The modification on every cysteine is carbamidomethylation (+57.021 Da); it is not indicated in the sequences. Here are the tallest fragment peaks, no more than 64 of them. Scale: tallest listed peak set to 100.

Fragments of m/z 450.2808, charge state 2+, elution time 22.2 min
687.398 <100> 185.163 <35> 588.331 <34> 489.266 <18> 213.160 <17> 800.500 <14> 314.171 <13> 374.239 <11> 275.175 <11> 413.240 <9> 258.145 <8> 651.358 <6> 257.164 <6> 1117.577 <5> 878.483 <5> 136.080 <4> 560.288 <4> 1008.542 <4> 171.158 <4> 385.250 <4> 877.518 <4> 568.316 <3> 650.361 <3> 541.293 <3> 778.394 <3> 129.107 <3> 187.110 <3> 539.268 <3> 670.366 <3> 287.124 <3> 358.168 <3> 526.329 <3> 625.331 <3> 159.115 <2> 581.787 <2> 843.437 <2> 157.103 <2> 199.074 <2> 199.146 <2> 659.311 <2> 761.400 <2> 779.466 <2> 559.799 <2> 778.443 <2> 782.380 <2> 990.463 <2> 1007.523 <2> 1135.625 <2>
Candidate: VIVVDVQK
Assignment confidence: 99%
Molecular formula: C41H74N10O12 | Theoretical neutral mass: 898.5488 Da | Explained intensity: 73% | Bonds covered: 6 of 7 | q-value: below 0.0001 | Residues the ladder does not order: Q7-K8
Ion assignments:
687.398 <100>[y6] 185.163 <35>[a2] 588.331 <34>[y5] 489.266 <18>[y4] 213.160 <17>[b2] 800.500 <14>[y7] 314.171 <13>[int VVD] 374.239 <11>[y3] 275.175 <11>[y2] 413.240 <9>[int VVDV] 258.145 <8>[y2-17] 651.358 <6>[?] 257.164 <6>[?] 1117.577 <5>[?] 878.483 <5>[?] 136.080 <4>[?] 560.288 <4>[?] 1008.542 <4>[?] 171.158 <4>[?] 385.250 <4>[?] 877.518 <4>[?] 568.316 <3>[?] 650.361 <3>[?] 541.293 <3>[?] 778.394 <3>[?] 129.107 <3>[?] 187.110 <3>[?] 539.268 <3>[?] 670.366 <3>[y6-17] 287.124 <3>[?] 358.168 <3>[?] 526.329 <3>[b5] 625.331 <3>[?] 159.115 <2>[?] 581.787 <2>[?] 843.437 <2>[?] 157.103 <2>[?] 199.074 <2>[?] 199.146 <2>[int VV] 659.311 <2>[?] 761.400 <2>[?] 779.466 <2>[?] 559.799 <2>[?] 778.443 <2>[?] 782.380 <2>[?] 990.463 <2>[?] 1007.523 <2>[?] 1135.625 <2>[?]

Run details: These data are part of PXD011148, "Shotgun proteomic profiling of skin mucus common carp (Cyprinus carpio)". This sample is of Cyprinus carpio origin. Conditions of this sample: material: skin mucus; treatment: Ichthyophthirius multifiliis exposure by cohabitation; time: 1 day post-exposure; group: exposed 1 day. Cleaved with trypsin. The instrument was TripleTOF 5600.